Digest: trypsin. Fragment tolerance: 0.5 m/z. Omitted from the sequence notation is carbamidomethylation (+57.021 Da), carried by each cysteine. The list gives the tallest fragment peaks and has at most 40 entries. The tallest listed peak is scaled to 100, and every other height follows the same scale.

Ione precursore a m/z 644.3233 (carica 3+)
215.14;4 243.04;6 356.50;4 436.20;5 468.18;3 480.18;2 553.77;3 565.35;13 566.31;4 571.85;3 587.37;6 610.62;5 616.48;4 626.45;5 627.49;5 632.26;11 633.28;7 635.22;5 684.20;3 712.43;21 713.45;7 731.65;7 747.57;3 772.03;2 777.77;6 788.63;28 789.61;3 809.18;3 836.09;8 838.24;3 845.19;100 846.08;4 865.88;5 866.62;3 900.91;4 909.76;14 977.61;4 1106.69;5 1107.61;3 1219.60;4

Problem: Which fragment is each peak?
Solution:
215.14  a2
243.04  b2
436.20  y3
553.77  b9(2+)
565.35  y4
566.31  y4 iso1
610.62  b10(2+)
712.43  y5
713.45  y5 iso1
731.65  y11(2+)
788.63  y12(2+)
845.19  y13(2+)
909.76  y14(2+)
977.61  b8
1106.69  b9
1107.61  b9 iso1
1219.60  b10

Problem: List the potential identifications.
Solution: LEINYKTDELFENFR
Assignment confidence: very strong